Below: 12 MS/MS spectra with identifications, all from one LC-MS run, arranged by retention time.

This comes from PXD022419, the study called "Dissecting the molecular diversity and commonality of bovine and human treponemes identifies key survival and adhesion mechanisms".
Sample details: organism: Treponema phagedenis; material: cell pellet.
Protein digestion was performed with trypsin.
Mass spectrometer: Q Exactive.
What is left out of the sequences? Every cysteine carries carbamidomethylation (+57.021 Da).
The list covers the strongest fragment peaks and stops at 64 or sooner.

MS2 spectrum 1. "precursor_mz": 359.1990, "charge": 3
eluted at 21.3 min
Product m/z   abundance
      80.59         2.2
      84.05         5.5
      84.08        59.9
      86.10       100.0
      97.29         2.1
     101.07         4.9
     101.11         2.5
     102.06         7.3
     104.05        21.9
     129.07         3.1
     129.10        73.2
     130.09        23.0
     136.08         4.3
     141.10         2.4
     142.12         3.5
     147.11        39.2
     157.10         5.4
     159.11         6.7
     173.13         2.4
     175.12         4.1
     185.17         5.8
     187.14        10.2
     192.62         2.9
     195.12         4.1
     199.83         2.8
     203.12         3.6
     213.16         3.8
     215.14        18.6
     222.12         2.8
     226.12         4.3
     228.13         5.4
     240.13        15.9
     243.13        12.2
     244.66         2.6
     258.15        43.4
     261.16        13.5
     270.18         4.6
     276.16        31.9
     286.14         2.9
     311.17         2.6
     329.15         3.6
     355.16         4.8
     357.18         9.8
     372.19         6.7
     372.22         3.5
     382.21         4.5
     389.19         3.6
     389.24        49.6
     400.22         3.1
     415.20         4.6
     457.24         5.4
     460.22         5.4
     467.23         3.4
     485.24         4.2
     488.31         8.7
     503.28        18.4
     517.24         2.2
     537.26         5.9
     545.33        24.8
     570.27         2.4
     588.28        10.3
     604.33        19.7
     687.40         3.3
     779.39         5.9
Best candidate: MKEAAGVIEK - firm, 99%
Matched peaks:
immonium E-H2O: 84.05
immonium K-NH3: 84.08
immonium L/I: 86.10
internal AG-CO: 101.07
immonium K: 101.11
immonium E: 102.06
immonium M: 104.05
internal AG: 129.07
y1-H2O: 129.10
y1-NH3: 130.09
y1: 147.11
internal GV: 157.10
internal VI-CO: 185.17
y3++: 195.12
internal VI: 213.16
internal IE-CO: 215.14
internal AGV: 228.13
internal IE: 243.13
y4++: 244.66
y2-H2O: 258.15
internal GVI: 270.18
y2: 276.16
internal EAAG: 329.15
b3: 389.19
y3: 389.24
internal KEAA: 400.22
b4: 460.22
y4: 488.31
y5: 545.33
b6-H2O: 570.27
b6: 588.28
y7: 687.40

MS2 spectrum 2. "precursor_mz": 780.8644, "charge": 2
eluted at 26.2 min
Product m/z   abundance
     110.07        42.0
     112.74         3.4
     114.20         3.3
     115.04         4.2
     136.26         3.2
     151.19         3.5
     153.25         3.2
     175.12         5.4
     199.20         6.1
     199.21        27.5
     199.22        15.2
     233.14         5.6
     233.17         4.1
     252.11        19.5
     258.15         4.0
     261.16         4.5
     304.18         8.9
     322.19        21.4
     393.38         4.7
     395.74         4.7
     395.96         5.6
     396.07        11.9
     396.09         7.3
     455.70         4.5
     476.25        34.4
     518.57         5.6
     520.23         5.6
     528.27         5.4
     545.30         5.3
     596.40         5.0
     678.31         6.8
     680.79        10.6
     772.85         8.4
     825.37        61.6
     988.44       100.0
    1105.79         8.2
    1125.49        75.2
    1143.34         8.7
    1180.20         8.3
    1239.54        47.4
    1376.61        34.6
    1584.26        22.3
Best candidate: ALHNHYFSDETAR - firm, 99%
Matched peaks:
immonium H: 110.07
y1: 175.12
internal HN: 252.11
b3-H2O: 304.18
b3: 322.19
y4: 476.25
y6: 678.31
y7: 825.37
y8: 988.44
y9: 1125.49
y10: 1239.54
y11: 1376.61

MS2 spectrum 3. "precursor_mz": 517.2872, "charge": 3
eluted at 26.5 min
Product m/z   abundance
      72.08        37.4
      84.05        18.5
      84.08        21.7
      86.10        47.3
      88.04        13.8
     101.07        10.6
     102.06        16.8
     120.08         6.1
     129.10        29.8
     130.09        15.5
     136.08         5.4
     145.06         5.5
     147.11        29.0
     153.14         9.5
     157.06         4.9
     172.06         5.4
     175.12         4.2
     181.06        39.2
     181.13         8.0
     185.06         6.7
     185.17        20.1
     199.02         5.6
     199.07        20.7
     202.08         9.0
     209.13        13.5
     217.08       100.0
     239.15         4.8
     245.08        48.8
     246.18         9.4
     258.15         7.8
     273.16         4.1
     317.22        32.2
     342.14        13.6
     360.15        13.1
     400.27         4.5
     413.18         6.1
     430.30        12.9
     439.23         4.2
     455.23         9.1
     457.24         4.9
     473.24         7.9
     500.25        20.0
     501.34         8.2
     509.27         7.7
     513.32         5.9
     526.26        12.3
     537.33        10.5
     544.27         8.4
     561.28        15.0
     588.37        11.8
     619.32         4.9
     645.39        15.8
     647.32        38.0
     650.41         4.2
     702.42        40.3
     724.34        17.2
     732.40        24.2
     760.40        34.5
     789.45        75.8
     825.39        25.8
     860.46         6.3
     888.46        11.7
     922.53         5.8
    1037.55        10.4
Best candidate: VLSGGVDSNALHRPK - good, 90%
Matched peaks:
immonium V: 72.08
immonium K-NH3: 84.08
immonium L/I: 86.10
immonium D: 88.04
y1-H2O: 129.10
y1-NH3: 130.09
y1: 147.11
a2: 185.17
y3: 400.27
y4: 537.33
y5: 650.41
y8: 922.53
y9: 1037.55

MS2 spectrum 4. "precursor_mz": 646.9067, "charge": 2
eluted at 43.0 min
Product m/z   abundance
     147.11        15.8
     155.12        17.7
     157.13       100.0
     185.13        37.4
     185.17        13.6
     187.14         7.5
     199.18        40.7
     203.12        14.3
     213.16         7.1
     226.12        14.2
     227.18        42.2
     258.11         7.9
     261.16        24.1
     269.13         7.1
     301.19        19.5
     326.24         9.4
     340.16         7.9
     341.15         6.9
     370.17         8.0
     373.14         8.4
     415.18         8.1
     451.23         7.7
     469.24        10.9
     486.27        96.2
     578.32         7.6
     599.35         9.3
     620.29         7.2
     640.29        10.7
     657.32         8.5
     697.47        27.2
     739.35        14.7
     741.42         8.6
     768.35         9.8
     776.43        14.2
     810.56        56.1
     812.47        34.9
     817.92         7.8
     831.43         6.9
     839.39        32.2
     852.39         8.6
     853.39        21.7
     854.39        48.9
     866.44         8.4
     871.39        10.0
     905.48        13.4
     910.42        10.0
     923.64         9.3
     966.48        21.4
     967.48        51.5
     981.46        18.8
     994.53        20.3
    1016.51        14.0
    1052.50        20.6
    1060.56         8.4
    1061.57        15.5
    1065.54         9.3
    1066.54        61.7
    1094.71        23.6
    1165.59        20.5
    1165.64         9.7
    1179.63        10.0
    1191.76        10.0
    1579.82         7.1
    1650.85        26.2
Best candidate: TPGNIIAIRPLK - good, 90%
Matched peaks:
y1: 147.11
b4: 370.17
y6: 697.47
y7: 810.56
y8: 923.64
y10: 1094.71
y11: 1191.76

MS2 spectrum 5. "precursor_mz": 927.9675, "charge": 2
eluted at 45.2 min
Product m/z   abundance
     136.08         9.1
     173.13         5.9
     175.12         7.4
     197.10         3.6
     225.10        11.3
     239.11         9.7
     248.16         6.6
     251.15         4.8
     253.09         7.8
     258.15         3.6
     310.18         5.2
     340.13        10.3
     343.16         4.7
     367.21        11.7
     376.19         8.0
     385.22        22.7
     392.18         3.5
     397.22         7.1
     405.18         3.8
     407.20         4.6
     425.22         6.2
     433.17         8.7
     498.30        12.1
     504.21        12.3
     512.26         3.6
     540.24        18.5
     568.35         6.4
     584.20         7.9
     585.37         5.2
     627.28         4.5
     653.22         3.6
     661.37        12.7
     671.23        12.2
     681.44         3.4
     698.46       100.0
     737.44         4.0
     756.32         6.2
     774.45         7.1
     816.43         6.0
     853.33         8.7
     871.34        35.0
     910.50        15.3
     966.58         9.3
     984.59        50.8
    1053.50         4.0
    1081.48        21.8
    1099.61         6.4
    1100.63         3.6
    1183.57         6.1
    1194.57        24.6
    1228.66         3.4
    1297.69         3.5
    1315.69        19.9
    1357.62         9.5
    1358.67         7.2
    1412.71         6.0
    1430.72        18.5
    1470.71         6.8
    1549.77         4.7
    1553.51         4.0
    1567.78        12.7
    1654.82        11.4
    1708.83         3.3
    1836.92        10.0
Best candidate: SLSHDSEDPLLYLHTK - firm, 99%
Matched peaks:
immonium Y: 136.08
a2: 173.13
internal SH-CO: 197.10
internal SH: 225.10
internal HT: 239.11
y2: 248.16
internal LH: 251.15
internal HD: 253.09
internal SHD: 340.13
y3-H2O: 367.21
y3: 385.22
a4: 397.22
b4-H2O: 407.20
b4: 425.22
y4: 498.30
b5: 540.24
b6: 627.28
y5: 661.37
internal PLLYLH: 737.44
b7: 756.32
y6: 774.45
b8-H2O: 853.33
b8: 871.34
y8-H2O: 966.58
y8: 984.59
b10: 1081.48
y9: 1099.61
b11: 1194.57
y10: 1228.66
y11-H2O: 1297.69
y11: 1315.69
b12: 1357.62
y12-H2O: 1412.71
y12: 1430.72
b13: 1470.71
y13-H2O: 1549.77
y13: 1567.78
y14: 1654.82
b15: 1708.83

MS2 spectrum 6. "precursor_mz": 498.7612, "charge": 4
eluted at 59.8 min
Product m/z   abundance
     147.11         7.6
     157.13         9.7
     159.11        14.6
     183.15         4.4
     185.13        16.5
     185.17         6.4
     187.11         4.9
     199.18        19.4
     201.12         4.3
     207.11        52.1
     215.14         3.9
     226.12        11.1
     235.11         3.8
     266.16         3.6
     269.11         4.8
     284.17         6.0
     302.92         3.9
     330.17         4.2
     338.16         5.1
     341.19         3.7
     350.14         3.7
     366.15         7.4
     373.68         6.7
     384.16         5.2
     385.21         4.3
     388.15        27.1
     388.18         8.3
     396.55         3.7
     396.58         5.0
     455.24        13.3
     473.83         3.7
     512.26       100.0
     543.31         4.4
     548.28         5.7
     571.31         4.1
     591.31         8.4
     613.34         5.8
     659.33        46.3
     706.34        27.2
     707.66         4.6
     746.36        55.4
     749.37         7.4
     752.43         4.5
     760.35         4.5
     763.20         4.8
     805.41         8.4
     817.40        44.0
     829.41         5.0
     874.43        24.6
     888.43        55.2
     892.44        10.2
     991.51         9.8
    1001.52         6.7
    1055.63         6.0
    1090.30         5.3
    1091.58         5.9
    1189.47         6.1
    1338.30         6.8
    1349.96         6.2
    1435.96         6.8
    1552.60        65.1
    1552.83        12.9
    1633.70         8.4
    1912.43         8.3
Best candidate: SFDKIDVSVIAASFGGGGHK - firm, 99%
Matched peaks:
y1: 147.11
internal IA-CO: 157.13
internal VS-CO: 159.11
internal IA: 185.13
internal VS: 187.11
a2: 207.11
b2: 235.11
y2-H2O: 266.16
y2: 284.17
y7++: 330.17
y3: 341.19
b3: 350.14
y8++: 373.68
y13+++: 396.55
y5: 455.24
y6: 512.26
b5: 591.31
y7: 659.33
b6: 706.34
y8: 746.36
b7: 805.41
y9: 817.40
b8-H2O: 874.43
y10: 888.43
b8: 892.44
b9: 991.51
y11: 1001.52

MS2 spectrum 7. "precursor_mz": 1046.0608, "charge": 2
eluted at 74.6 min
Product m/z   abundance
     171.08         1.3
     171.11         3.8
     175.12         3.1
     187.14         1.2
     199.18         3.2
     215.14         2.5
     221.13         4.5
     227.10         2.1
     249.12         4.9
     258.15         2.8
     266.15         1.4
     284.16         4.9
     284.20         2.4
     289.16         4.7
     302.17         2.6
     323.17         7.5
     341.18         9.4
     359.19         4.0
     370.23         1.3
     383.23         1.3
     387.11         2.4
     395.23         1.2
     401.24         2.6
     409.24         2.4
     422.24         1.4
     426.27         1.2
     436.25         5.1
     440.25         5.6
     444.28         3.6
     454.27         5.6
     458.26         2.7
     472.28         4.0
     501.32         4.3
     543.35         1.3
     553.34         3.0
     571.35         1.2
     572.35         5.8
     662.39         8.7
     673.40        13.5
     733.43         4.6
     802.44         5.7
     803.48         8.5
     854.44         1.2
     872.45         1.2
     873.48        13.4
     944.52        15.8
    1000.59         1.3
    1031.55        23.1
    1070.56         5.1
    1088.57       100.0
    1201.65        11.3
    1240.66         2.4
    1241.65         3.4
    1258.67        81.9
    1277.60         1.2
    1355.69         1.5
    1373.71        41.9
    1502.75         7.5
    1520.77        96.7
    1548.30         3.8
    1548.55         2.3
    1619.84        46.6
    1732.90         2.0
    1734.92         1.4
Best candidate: GISTLVFDGIGSAAETAVINR - firm, 99%
Matched peaks:
b2: 171.11
y1: 175.12
internal TL-CO: 187.14
internal TL: 215.14
b3: 258.15
internal IST-H2O: 284.16
internal AVI: 284.20
y2: 289.16
internal IST: 302.17
b4-H2O: 341.18
b4: 359.19
internal STLV: 401.24
a5: 444.28
b5-H2O: 454.27
b5: 472.28
y4: 501.32
a6: 543.35
b6-H2O: 553.34
b6: 571.35
y5: 572.35
y6: 673.40
y7: 802.44
b9-H2O: 872.45
y8: 873.48
y9: 944.52
y10: 1031.55
y11-H2O: 1070.56
y11: 1088.57
y12: 1201.65
y13-H2O: 1240.66
y13-NH3: 1241.65
y13: 1258.67
y14-H2O: 1355.69
y14: 1373.71
y15-H2O: 1502.75
y15: 1520.77
y16: 1619.84

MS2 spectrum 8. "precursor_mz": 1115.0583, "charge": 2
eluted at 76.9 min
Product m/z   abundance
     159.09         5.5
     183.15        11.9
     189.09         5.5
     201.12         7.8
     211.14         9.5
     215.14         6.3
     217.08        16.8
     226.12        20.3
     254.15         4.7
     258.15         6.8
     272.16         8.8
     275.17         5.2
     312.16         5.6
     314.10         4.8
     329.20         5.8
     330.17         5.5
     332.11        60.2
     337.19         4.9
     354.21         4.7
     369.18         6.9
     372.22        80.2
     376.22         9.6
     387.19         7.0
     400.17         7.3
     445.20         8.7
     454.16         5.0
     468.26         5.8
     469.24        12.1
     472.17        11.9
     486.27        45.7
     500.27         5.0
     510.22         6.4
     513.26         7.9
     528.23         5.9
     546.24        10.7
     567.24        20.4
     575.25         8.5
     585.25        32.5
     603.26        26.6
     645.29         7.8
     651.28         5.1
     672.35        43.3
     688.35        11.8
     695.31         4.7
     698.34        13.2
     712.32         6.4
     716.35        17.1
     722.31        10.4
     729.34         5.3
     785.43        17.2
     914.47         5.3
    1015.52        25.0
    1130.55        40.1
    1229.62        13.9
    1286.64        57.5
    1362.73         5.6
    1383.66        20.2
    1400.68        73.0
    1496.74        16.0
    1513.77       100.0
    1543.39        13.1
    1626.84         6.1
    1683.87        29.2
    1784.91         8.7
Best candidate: SEDLTGILNGVDTEIWNPQK - firm, 99%
Matched peaks:
immonium W: 159.09
a2: 189.09
internal LT: 215.14
b2: 217.08
internal PQ: 226.12
internal LTG-H2O: 254.15
y2-NH3: 258.15
internal LTG: 272.16
y2: 275.17
internal DLT-H2O: 312.16
b3-H2O: 314.10
internal DLT: 330.17
b3: 332.11
y3-H2O: 354.21
y3: 372.22
internal DLTG: 387.19
b4: 445.20
y4-H2O: 468.26
y4-NH3: 469.24
y4: 486.27
b5-H2O: 528.23
b5: 546.24
b6-H2O: 585.25
b6: 603.26
y5: 672.35
a7: 688.35
b7-H2O: 698.34
b7: 716.35
y6: 785.43
y7: 914.47
y8: 1015.52
y9: 1130.55
y10: 1229.62
y11: 1286.64
y12-NH3: 1383.66
y12: 1400.68
y13-NH3: 1496.74
y13: 1513.77
y14: 1626.84
y15: 1683.87
y16: 1784.91

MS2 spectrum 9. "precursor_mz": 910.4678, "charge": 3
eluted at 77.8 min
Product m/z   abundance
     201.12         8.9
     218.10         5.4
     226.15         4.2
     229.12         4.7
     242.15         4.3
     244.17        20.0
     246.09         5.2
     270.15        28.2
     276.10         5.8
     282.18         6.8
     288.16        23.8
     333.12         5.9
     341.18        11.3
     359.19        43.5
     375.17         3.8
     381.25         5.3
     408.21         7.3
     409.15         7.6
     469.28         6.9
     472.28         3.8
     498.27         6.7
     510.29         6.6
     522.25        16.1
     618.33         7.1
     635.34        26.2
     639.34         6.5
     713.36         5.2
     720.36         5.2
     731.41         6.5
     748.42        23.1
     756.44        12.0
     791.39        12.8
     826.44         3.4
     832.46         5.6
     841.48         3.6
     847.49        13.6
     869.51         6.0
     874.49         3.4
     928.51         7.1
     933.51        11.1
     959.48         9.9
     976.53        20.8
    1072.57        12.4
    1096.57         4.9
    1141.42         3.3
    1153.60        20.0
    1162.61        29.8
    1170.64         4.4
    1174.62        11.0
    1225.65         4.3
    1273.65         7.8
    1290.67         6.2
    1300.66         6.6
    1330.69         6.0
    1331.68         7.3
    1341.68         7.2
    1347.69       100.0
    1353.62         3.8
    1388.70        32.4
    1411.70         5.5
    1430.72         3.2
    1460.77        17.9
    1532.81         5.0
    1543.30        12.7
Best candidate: VYTENIAPALVEEFGYTTIM(ox)QVPK - firm, 99%
Matched peaks:
y2-H2O: 226.15
y2: 244.17
y5: 618.33
b6: 720.36
y6: 731.41
b7: 791.39
y7: 832.46
y8-CH4SO: 869.51
y8: 933.51
b9: 959.48
b10: 1072.57
y9: 1096.57
y10: 1153.60
y21-H2O++: 1174.62
b12: 1300.66
b13-H2O: 1411.70

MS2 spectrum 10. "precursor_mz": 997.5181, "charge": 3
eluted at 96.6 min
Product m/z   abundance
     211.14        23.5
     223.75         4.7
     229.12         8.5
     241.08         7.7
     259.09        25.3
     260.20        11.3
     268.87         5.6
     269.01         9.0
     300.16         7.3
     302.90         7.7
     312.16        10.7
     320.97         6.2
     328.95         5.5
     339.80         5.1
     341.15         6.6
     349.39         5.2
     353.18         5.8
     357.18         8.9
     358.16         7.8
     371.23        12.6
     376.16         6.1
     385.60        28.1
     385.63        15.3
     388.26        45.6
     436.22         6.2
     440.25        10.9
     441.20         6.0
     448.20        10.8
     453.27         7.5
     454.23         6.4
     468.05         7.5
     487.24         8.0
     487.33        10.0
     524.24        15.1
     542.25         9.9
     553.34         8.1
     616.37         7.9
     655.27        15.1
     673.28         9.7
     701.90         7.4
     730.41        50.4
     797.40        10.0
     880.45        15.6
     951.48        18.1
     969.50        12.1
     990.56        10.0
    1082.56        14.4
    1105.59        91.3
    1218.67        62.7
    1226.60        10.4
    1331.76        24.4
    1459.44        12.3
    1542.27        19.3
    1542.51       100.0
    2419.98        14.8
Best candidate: EEVTTMPTIQLEDTALIDFINEVQLK - good, 90%
Matched peaks:
internal EV: 229.12
b2-H2O: 241.08
b2: 259.09
y2: 260.20
internal INE: 357.18
b3: 358.16
y3-NH3: 371.23
y3: 388.26
internal PTIQ: 440.25
b4-H2O: 441.20
y4: 487.33
b5-H2O: 542.25
internal PTIQL: 553.34
y5: 616.37
b6-H2O: 673.28
y12++: 701.90
y6: 730.41
y8: 990.56
y9: 1105.59
y10: 1218.67
b11-NH3: 1226.60
y11: 1331.76

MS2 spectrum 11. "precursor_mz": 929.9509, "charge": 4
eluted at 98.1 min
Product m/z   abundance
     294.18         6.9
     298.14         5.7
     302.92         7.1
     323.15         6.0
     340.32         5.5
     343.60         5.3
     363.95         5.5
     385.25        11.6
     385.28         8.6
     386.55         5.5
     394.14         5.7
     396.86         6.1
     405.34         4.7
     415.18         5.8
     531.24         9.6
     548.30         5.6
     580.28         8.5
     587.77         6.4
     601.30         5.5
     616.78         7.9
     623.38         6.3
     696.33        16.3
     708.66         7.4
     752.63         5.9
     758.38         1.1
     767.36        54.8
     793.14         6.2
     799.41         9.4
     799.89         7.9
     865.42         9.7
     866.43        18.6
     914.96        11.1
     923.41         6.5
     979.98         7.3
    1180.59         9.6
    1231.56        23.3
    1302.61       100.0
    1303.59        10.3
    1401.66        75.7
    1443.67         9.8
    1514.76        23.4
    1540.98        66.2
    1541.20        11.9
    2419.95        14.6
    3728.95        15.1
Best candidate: HNALHQMNDLGAVITNVESVMFDLNSVAGTDEFK - good, 90%
Matched peaks:
y2: 294.18
b3: 323.15
internal MFD: 394.14
b9++: 531.24
b10++: 587.77
y6: 696.33
y7: 767.36
b15-H2O++: 799.41
b15-NH3++: 799.89
b16++: 865.42
y8: 866.43
b17++: 914.96
y11: 1180.59
b11: 1231.56
b12: 1302.61
b13: 1401.66
b14: 1514.76

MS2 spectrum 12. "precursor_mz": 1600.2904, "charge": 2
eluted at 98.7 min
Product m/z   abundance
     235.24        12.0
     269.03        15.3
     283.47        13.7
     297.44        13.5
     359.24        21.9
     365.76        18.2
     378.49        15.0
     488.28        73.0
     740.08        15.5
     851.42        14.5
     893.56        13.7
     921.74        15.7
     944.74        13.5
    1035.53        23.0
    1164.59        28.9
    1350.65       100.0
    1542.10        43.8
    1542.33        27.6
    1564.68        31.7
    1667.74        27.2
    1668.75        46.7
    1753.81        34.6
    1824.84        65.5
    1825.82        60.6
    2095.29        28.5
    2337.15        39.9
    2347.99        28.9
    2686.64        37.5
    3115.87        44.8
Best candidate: VIFDMTGVTALNIASAMNGEELATFDELAR - good, 90%
Matched peaks:
y3: 359.24
y4: 488.28
y7: 851.42
y10: 1164.59
y12: 1350.65
y16: 1753.81
y17: 1824.84
y22: 2337.15